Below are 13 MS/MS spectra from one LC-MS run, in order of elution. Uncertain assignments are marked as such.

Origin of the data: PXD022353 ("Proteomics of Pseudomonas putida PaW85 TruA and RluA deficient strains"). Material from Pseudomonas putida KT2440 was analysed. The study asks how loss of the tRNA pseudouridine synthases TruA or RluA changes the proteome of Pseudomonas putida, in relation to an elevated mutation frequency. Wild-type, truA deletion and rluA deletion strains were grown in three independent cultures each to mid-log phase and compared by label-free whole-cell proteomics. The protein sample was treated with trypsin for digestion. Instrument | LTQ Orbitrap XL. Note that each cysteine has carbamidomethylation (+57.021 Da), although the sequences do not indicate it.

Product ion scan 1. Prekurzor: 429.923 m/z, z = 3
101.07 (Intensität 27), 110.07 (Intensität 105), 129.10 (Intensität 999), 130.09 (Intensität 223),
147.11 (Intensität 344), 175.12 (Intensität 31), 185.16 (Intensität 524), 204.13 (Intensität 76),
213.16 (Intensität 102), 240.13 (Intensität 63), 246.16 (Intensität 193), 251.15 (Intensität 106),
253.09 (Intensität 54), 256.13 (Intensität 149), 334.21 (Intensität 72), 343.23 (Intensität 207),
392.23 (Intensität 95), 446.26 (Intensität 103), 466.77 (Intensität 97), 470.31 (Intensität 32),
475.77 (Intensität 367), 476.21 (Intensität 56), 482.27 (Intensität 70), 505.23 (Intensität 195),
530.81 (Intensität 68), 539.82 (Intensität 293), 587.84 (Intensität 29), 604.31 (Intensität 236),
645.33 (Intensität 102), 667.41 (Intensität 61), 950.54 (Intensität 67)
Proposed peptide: LHKQNPNLPVK (firm)
Modified residues: none | Theoretical neutral mass: 1286.7459 Da | Explained intensity: 44% | Taxon: Pseudomonas putida | Measured neutral mass: 1286.747 Da
Assignments:
101.07 (Intensität 27) (Imm-Q), 110.07 (Intensität 105) (Imm-H), 129.10 (Intensität 999) (y1-H2O), 130.09 (Intensität 223) (y1-NH3),
147.11 (Intensität 344) (y1), 175.12 (Intensität 31) (?), 185.16 (Intensität 524) (?), 204.13 (Intensität 76) (?),
213.16 (Intensität 102) (?), 240.13 (Intensität 63) (?), 246.16 (Intensität 193) (?), 251.15 (Intensität 106) (b2),
253.09 (Intensität 54) (?), 256.13 (Intensität 149) (?), 334.21 (Intensität 72) (y6^2), 343.23 (Intensität 207) (y3),
392.23 (Intensität 95) (y10^3), 446.26 (Intensität 103) (?), 466.77 (Intensität 97) (?), 470.31 (Intensität 32) (?),
475.77 (Intensität 367) (?), 476.21 (Intensität 56) (?), 482.27 (Intensität 70) (?), 505.23 (Intensität 195) (?),
530.81 (Intensität 68) (?), 539.82 (Intensität 293) (?), 587.84 (Intensität 29) (y10^2), 604.31 (Intensität 236) (?),
645.33 (Intensität 102) (?), 667.41 (Intensität 61) (y6), 950.54 (Intensität 67) (?)

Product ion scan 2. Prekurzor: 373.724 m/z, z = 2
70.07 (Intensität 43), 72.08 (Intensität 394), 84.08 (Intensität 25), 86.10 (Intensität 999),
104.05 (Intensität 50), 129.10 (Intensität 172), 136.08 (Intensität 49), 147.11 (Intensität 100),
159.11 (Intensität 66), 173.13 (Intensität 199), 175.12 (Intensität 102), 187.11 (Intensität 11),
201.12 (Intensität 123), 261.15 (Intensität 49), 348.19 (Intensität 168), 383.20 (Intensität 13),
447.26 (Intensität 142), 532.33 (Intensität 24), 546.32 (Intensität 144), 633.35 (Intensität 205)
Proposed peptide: LSVVSNK (firm)
Modified residues: none | Theoretical neutral mass: 745.4334 Da | Explained intensity: 91% | Taxon: Pseudomonas putida | Measured neutral mass: 745.433 Da
Assignments:
70.07 (Intensität 43) (?), 72.08 (Intensität 394) (Imm-V), 84.08 (Intensität 25) (Imm-K-NH3), 86.10 (Intensität 999) (Imm-L/I),
104.05 (Intensität 50) (?), 129.10 (Intensität 172) (y1-H2O), 136.08 (Intensität 49) (?), 147.11 (Intensität 100) (y1),
159.11 (Intensität 66) (internal SV-CO), 173.13 (Intensität 199) (a2), 175.12 (Intensität 102) (?), 187.11 (Intensität 11) (internal SV),
201.12 (Intensität 123) (b2), 261.15 (Intensität 49) (y2), 348.19 (Intensität 168) (y3), 383.20 (Intensität 13) (?),
447.26 (Intensität 142) (y4), 532.33 (Intensität 24) (?), 546.32 (Intensität 144) (y5), 633.35 (Intensität 205) (y6)

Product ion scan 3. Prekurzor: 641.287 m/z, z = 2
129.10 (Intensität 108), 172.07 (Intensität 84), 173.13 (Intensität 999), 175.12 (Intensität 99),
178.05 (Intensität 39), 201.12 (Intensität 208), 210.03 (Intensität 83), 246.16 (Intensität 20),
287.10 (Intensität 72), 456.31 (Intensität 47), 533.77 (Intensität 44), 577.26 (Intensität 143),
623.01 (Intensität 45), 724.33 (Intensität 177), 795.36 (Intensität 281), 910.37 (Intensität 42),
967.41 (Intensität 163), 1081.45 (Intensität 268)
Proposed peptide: SINGDAFSDEAR (firm)
Modified residues: none | Theoretical neutral mass: 1280.5633 Da | Explained intensity: 86% | Taxon: Pseudomonas putida | Measured neutral mass: 1280.559 Da
Assignments:
129.10 (Intensität 108) (?), 172.07 (Intensität 84) (internal NG), 173.13 (Intensität 999) (a2), 175.12 (Intensität 99) (y1),
178.05 (Intensität 39) (?), 201.12 (Intensität 208) (b2), 210.03 (Intensität 83) (?), 246.16 (Intensität 20) (y2),
287.10 (Intensität 72) (internal NGD), 456.31 (Intensität 47) (?), 533.77 (Intensität 44) (?), 577.26 (Intensität 143) (y5),
623.01 (Intensität 45) (?), 724.33 (Intensität 177) (y6), 795.36 (Intensität 281) (y7), 910.37 (Intensität 42) (?),
967.41 (Intensität 163) (y9), 1081.45 (Intensität 268) (y10)

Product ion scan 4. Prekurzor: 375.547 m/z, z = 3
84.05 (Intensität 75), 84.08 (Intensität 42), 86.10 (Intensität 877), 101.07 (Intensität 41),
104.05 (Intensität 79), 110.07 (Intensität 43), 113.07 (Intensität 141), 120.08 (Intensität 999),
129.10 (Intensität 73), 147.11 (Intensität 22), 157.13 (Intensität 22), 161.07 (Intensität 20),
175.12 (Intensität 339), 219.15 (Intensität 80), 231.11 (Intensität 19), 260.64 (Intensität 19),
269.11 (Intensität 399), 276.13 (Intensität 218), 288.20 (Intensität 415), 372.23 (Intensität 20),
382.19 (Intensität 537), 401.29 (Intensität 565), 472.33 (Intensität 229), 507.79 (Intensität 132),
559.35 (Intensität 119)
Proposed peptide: MHIPSSALIR (firm)
Modified residues: none | Theoretical neutral mass: 1123.6172 Da | Explained intensity: 65% | Taxon: Pseudomonas putida | Measured neutral mass: 1123.619 Da
Assignments:
84.05 (Intensität 75) (?), 84.08 (Intensität 42) (?), 86.10 (Intensität 877) (Imm-L/I), 101.07 (Intensität 41) (?),
104.05 (Intensität 79) (Imm-M), 110.07 (Intensität 43) (Imm-H), 113.07 (Intensität 141) (?), 120.08 (Intensität 999) (?),
129.10 (Intensität 73) (?), 147.11 (Intensität 22) (?), 157.13 (Intensität 22) (?), 161.07 (Intensität 20) (?),
175.12 (Intensität 339) (y1), 219.15 (Intensität 80) (?), 231.11 (Intensität 19) (?), 260.64 (Intensität 19) (?),
269.11 (Intensität 399) (b2), 276.13 (Intensität 218) (?), 288.20 (Intensität 415) (y2), 372.23 (Intensität 20) (?),
382.19 (Intensität 537) (b3), 401.29 (Intensität 565) (y3), 472.33 (Intensität 229) (y4), 507.79 (Intensität 132) (?),
559.35 (Intensität 119) (y5)

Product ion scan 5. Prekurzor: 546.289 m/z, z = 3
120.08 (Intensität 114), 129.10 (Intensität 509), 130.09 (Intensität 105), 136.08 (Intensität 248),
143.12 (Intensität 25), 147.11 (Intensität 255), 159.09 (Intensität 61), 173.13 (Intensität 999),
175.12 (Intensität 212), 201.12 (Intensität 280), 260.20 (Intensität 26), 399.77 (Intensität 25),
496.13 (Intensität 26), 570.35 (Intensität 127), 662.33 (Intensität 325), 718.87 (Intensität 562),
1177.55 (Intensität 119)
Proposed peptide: SLINEYRATEEAIK (good)
Modified residues: none | Theoretical neutral mass: 1635.8468 Da | Explained intensity: 82% | Taxon: Pseudomonas putida | Measured neutral mass: 1635.845 Da
Assignments:
120.08 (Intensität 114) (?), 129.10 (Intensität 509) (y1-H2O), 130.09 (Intensität 105) (y1-NH3), 136.08 (Intensität 248) (Imm-Y),
143.12 (Intensität 25) (?), 147.11 (Intensität 255) (y1), 159.09 (Intensität 61) (?), 173.13 (Intensität 999) (a2),
175.12 (Intensität 212) (?), 201.12 (Intensität 280) (b2), 260.20 (Intensität 26) (y2), 399.77 (Intensität 25) (?),
496.13 (Intensität 26) (?), 570.35 (Intensität 127) (?), 662.33 (Intensität 325) (y11^2), 718.87 (Intensität 562) (y12^2),
1177.55 (Intensität 119) (?)

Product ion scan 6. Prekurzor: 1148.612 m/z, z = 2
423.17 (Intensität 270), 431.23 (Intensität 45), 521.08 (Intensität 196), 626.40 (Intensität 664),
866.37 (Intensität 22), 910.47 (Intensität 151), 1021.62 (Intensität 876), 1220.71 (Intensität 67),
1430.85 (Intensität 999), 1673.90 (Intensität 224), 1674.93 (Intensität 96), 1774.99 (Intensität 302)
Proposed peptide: YVCVTGGEPLAQPNALPLLQR (good)
Modified residues: only the fixed ones | Theoretical neutral mass: 2295.2045 Da | Explained intensity: 82% | Taxon: Pseudomonas putida | Measured neutral mass: 2295.209 Da
Assignments:
423.17 (Intensität 270) (b3), 431.23 (Intensität 45) (?), 521.08 (Intensität 196) (?), 626.40 (Intensität 664) (y5),
866.37 (Intensität 22) (b8), 910.47 (Intensität 151) (?), 1021.62 (Intensität 876) (y9), 1220.71 (Intensität 67) (y11),
1430.85 (Intensität 999) (y13), 1673.90 (Intensität 224) (?), 1674.93 (Intensität 96) (?), 1774.99 (Intensität 302) (y17)

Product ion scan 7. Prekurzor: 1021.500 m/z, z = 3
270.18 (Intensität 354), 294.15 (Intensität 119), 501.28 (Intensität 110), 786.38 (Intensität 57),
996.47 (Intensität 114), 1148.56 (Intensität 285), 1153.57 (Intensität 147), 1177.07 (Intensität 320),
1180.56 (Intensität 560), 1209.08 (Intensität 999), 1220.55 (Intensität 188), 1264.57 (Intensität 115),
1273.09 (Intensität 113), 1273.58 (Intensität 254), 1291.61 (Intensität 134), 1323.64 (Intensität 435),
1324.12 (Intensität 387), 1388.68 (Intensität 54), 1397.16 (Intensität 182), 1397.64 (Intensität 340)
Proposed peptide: VAVFTQGPAAEAALAAGADRVGMDDLAAEM(ox)K (tentative); else VAVFTQGPAAEAALAAGADRVGM(ox)DDLAAEMK (speculative)
The peaks do not settle the modification site.
Measured neutral mass: 3061.478 Da
Assignments under the best match:
270.18 (Intensität 354) (b3), 294.15 (Intensität 119) (y2), 501.28 (Intensität 110) (?), 786.38 (Intensität 57) (?),
996.47 (Intensität 114) (y20^2), 1148.56 (Intensität 285) (y24-CH4SO^2), 1153.57 (Intensität 147) (?), 1177.07 (Intensität 320) (y25-CH4SO^2),
1180.56 (Intensität 560) (y24^2), 1209.08 (Intensität 999) (y25^2), 1220.55 (Intensität 188) (?), 1264.57 (Intensität 115) (?),
1273.09 (Intensität 113) (y26^2), 1273.58 (Intensität 254) (?), 1291.61 (Intensität 134) (?), 1323.64 (Intensität 435) (y27^2),
1324.12 (Intensität 387) (?), 1388.68 (Intensität 54) (?), 1397.16 (Intensität 182) (y28^2), 1397.64 (Intensität 340) (?)

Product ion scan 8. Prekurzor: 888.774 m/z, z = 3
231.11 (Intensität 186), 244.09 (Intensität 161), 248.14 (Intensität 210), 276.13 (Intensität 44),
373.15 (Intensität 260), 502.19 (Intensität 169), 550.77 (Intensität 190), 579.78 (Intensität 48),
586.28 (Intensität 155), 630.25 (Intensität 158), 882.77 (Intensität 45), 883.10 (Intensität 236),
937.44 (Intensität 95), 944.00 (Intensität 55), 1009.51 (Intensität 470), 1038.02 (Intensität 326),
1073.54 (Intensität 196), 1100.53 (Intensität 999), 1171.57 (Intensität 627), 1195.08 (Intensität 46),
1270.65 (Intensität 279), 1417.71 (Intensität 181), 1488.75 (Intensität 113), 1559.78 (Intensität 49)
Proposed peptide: QFNEAGMLTLAAFVAPDAEGREQAK (good)
Modified residues: none | Theoretical neutral mass: 2663.3014 Da | Explained intensity: 94% | Taxon: Pseudomonas putida | Measured neutral mass: 2663.300 Da
Assignments:
231.11 (Intensität 186) (?), 244.09 (Intensität 161) (internal NE), 248.14 (Intensität 210) (a2), 276.13 (Intensität 44) (b2),
373.15 (Intensität 260) (b3-NH3), 502.19 (Intensität 169) (b4-NH3), 550.77 (Intensität 190) (y10^2), 579.78 (Intensität 48) (?),
586.28 (Intensität 155) (y11^2), 630.25 (Intensität 158) (b6-NH3), 882.77 (Intensität 45) (prec-H2O^3), 883.10 (Intensität 236) (prec-NH3^3),
937.44 (Intensität 95) (?), 944.00 (Intensität 55) (y18^2), 1009.51 (Intensität 470) (y19^2), 1038.02 (Intensität 326) (y20^2),
1073.54 (Intensität 196) (y21^2), 1100.53 (Intensität 999) (y10), 1171.57 (Intensität 627) (y11), 1195.08 (Intensität 46) (y23^2),
1270.65 (Intensität 279) (y12), 1417.71 (Intensität 181) (y13), 1488.75 (Intensität 113) (y14), 1559.78 (Intensität 49) (y15)

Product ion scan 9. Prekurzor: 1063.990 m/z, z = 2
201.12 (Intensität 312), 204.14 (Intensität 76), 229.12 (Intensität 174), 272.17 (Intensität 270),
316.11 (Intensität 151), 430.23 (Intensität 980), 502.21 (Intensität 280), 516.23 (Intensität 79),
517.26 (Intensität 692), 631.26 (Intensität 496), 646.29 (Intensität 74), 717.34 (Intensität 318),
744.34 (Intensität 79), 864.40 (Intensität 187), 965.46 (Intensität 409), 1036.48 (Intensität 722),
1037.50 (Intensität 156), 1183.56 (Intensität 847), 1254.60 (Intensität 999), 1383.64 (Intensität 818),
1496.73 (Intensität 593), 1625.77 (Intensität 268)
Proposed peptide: DLSDAELEAFATFAESPEGK (firm)
Modified residues: none | Theoretical neutral mass: 2125.9692 Da | Explained intensity: 94% | Taxon: Pseudomonas putida | Measured neutral mass: 2125.965 Da
Assignments:
201.12 (Intensität 312) (a2), 204.14 (Intensität 76) (y2), 229.12 (Intensität 174) (b2), 272.17 (Intensität 270) (?),
316.11 (Intensität 151) (internal DAE), 430.23 (Intensität 980) (y4), 502.21 (Intensität 280) (b5), 516.23 (Intensität 79) (?),
517.26 (Intensität 692) (y5), 631.26 (Intensität 496) (b6), 646.29 (Intensität 74) (?), 717.34 (Intensität 318) (y7),
744.34 (Intensität 79) (b7), 864.40 (Intensität 187) (y8), 965.46 (Intensität 409) (y9), 1036.48 (Intensität 722) (y10),
1037.50 (Intensität 156) (?), 1183.56 (Intensität 847) (y11), 1254.60 (Intensität 999) (y12), 1383.64 (Intensität 818) (y13),
1496.73 (Intensität 593) (y14), 1625.77 (Intensität 268) (y15)

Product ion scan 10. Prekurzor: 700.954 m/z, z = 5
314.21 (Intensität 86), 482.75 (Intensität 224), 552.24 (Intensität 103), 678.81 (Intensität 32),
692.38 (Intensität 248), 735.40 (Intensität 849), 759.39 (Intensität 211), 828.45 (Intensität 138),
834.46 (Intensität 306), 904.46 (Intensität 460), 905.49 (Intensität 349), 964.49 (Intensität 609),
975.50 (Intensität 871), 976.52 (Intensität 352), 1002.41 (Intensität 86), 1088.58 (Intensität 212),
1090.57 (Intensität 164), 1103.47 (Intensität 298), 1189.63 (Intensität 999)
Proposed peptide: TPGHPEYGYTPGVETTTGPLGQGIANAVGFALAEK (tentative)
Measured neutral mass: 3499.734 Da
Assignments:
314.21 (Intensität 86) (?), 482.75 (Intensität 224) (?), 552.24 (Intensität 103) (b10^2), 678.81 (Intensität 32) (b13^2),
692.38 (Intensität 248) (?), 735.40 (Intensität 849) (y7), 759.39 (Intensität 211) (?), 828.45 (Intensität 138) (y17^2),
834.46 (Intensität 306) (y8), 904.46 (Intensität 460) (?), 905.49 (Intensität 349) (y9), 964.49 (Intensität 609) (?),
975.50 (Intensität 871) (?), 976.52 (Intensität 352) (?), 1002.41 (Intensität 86) (b9), 1088.58 (Intensität 212) (?),
1090.57 (Intensität 164) (y11), 1103.47 (Intensität 298) (b10), 1189.63 (Intensität 999) (?)

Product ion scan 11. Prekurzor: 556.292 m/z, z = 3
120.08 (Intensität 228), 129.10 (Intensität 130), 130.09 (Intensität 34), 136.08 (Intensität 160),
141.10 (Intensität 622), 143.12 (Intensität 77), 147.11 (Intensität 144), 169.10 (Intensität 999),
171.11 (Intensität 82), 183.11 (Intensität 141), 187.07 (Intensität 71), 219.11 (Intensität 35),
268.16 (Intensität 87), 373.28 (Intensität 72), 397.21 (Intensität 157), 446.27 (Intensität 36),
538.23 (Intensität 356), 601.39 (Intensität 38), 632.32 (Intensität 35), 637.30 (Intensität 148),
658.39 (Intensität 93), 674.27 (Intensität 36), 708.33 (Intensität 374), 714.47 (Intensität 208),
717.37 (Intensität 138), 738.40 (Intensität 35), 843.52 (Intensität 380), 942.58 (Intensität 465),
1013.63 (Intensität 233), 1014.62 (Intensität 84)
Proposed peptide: FAALALAMAVAVGCSSK (good)
Modified residues: only the fixed ones | Theoretical neutral mass: 1665.8582 Da | Explained intensity: 20% | Taxon: Pseudomonas putida | Measured neutral mass: 1665.854 Da
Assignments:
120.08 (Intensität 228) (Imm-F), 129.10 (Intensität 130) (y1-H2O), 130.09 (Intensität 34) (y1-NH3), 136.08 (Intensität 160) (?),
141.10 (Intensität 622) (?), 143.12 (Intensität 77) (?), 147.11 (Intensität 144) (y1), 169.10 (Intensität 999) (?),
171.11 (Intensität 82) (?), 183.11 (Intensität 141) (?), 187.07 (Intensität 71) (?), 219.11 (Intensität 35) (b2),
268.16 (Intensität 87) (?), 373.28 (Intensität 72) (?), 397.21 (Intensität 157) (?), 446.27 (Intensität 36) (?),
538.23 (Intensität 356) (y5), 601.39 (Intensität 38) (?), 632.32 (Intensität 35) (?), 637.30 (Intensität 148) (y6),
658.39 (Intensität 93) (b7), 674.27 (Intensität 36) (?), 708.33 (Intensität 374) (?), 714.47 (Intensität 208) (?),
717.37 (Intensität 138) (?), 738.40 (Intensität 35) (?), 843.52 (Intensität 380) (?), 942.58 (Intensität 465) (?),
1013.63 (Intensität 233) (?), 1014.62 (Intensität 84) (?)

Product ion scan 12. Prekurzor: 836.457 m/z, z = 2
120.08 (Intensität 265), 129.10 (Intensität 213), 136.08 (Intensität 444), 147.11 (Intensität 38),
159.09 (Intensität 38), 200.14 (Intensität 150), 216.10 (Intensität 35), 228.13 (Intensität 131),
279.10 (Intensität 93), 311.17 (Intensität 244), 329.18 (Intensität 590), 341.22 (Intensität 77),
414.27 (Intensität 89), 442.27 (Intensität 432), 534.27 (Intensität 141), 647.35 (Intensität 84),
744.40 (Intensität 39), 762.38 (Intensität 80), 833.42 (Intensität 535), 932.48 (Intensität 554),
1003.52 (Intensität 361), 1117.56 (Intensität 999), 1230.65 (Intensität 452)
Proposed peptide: LTNLLNAVADLSGGWK (firm)
Modified residues: none | Theoretical neutral mass: 1670.8992 Da | Explained intensity: 86% | Taxon: Pseudomonas putida | Measured neutral mass: 1670.899 Da
Assignments:
120.08 (Intensität 265) (?), 129.10 (Intensität 213) (y1-H2O), 136.08 (Intensität 444) (?), 147.11 (Intensität 38) (y1),
159.09 (Intensität 38) (Imm-W), 200.14 (Intensität 150) (internal NL-CO), 216.10 (Intensität 35) (internal TN), 228.13 (Intensität 131) (internal NL),
279.10 (Intensität 93) (?), 311.17 (Intensität 244) (b3-H2O), 329.18 (Intensität 590) (b3), 341.22 (Intensität 77) (internal NLL),
414.27 (Intensität 89) (a4), 442.27 (Intensität 432) (b4), 534.27 (Intensität 141) (y5), 647.35 (Intensität 84) (y6),
744.40 (Intensität 39) (?), 762.38 (Intensität 80) (y7), 833.42 (Intensität 535) (y8), 932.48 (Intensität 554) (y9),
1003.52 (Intensität 361) (y10), 1117.56 (Intensität 999) (y11), 1230.65 (Intensität 452) (y12)

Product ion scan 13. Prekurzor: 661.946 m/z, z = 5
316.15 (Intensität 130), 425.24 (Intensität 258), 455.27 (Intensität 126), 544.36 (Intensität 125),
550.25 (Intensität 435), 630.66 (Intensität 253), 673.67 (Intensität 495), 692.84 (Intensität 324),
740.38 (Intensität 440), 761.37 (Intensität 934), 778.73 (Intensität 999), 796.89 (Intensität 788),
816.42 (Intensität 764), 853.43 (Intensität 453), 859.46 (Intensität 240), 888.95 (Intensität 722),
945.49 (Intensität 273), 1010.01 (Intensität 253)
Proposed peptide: FSSDLLPVIDSLELALAHSSADDEHVKQIR (good)
Modified residues: none | Theoretical neutral mass: 3304.6939 Da | Explained intensity: 100% | Taxon: Pseudomonas putida | Measured neutral mass: 3304.694 Da
Assignments:
316.15 (Intensität 130) (internal SDL), 425.24 (Intensität 258) (internal PVID), 455.27 (Intensität 126) (y7^2), 544.36 (Intensität 125) (y4),
550.25 (Intensität 435) (b5), 630.66 (Intensität 253) (y17^3), 673.67 (Intensität 495) (y18^3), 692.84 (Intensität 324) (y12^2),
740.38 (Intensität 440) (y20^3), 761.37 (Intensität 934) (y13^2), 778.73 (Intensität 999) (y21^3), 796.89 (Intensität 788) (y14^2),
816.42 (Intensität 764) (y22^3), 853.43 (Intensität 453) (y15^2), 859.46 (Intensität 240) (b8), 888.95 (Intensität 722) (y16^2),
945.49 (Intensität 273) (y17^2), 1010.01 (Intensität 253) (y18^2)